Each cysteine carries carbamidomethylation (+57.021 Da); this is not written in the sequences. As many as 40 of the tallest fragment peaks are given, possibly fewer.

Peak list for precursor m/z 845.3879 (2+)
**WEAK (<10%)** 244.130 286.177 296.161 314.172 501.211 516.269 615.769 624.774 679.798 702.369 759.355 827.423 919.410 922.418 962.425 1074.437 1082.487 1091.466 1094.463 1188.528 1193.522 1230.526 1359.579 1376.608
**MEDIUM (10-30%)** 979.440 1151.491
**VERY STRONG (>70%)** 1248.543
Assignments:
* 516.269 = y4+
* 759.355 = y7+
* 922.418 = y8+
* 979.440 = y9+
* 1094.463 = y10+
* 1151.491 = y11+
* 1248.543 = y12+
* 624.774 = y12++
* 1376.608 = y13+
* 314.172 = b3+
* 1230.526 = y12-H2O+
* 615.769 = y12-H2O++
* 1359.579 = y13-NH3+
* 679.798 = y13-H2O++
* 296.161 = b3-H2O+
* 286.177 = a3+
Interpretation: (ac)-ASLQPGDGYGGEGFHR
Certainty: very strong
Modified residues: acetylation on the N-terminus; Formula: C73H104N22O25; Calculated monoisotopic mass: 1688.7543 Da; Precursor error: +4.1 ppm; Share of listed intensity explained: 88%; Bonds covered: 8 of 15; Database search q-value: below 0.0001; Measured neutral mass: 1688.761 Da; Order taken from the database: A1-L3, G10-E12, G13-R16

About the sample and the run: Species in the dataset: Homo sapiens and Toxoplasma gondii RH. Recorded for this sample: strain: RH AP2XII-1 mAID / AP2XI-2 mAID; material: infected human foreskin fibroblast cells; genotype: AP2XII-1 and AP2XI-2 conditional double knockdown (auxin-inducible degron); treatment: indole-3-acetic acid (AP2 depletion); time: 48 h; medium: DMEM with 10% fetal bovine serum. The digestion used trypsin. Instrument used: Q Exactive HF.